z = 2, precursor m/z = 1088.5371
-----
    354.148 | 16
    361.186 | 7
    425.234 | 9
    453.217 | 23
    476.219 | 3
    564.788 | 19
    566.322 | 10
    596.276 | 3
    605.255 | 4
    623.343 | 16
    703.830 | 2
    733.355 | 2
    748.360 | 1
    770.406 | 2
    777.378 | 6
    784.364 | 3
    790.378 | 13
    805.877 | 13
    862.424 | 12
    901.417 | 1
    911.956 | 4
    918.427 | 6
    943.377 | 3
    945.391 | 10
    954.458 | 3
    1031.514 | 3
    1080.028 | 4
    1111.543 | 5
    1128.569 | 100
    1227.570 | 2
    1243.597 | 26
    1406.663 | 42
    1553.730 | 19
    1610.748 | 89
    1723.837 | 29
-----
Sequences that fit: {"[Gln->pyro-Glu]-QIEVLGFYDPLQGKEDADR": "99%"}
Elemental formula: C97H146N24O33; Calculated mass: 2175.0484 Da; Mass error: +5.2 ppm; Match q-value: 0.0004; Precursor neutral mass: 2175.060 Da; Order not fixed by the main ion series: Q1-E3, A17-R19
Peak identities:
- y10, 1128.57
- y14, 1610.75
- y12, 1406.66
- y15, 1723.84
- y11, 1243.60
- y10^2, 564.79
- y13, 1553.73
- b6, 623.34
- y7, 790.38
- y14^2, 805.88
- y15^2, 862.42
- b5, 566.32
- y3, 361.19
- y8, 918.43
- y13^2, 777.38
- y10-17, 1111.54
- y16^2, 911.96
- precursor-17^2, 1080.03
- y5, 605.26
- y9, 1031.51
- y4, 476.22
- y12^2, 703.83
- b7, 770.41
- y6, 733.36
- y8-17, 901.42

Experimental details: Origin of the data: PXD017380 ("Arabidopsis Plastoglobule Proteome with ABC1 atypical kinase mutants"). Sample species: Arabidopsis thaliana. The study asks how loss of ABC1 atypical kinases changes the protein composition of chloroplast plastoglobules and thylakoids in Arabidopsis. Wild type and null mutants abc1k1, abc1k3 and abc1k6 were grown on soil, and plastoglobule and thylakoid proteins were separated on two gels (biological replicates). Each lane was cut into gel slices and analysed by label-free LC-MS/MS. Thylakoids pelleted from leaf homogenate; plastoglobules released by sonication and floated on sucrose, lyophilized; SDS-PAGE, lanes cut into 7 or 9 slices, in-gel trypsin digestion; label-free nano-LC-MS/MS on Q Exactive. The sample: strain: Col-0; time: 2.5 weeks growth; medium: soil, 16 hour photoperiod. The protease used was trypsin. Analysis was carried out on Q Exactive.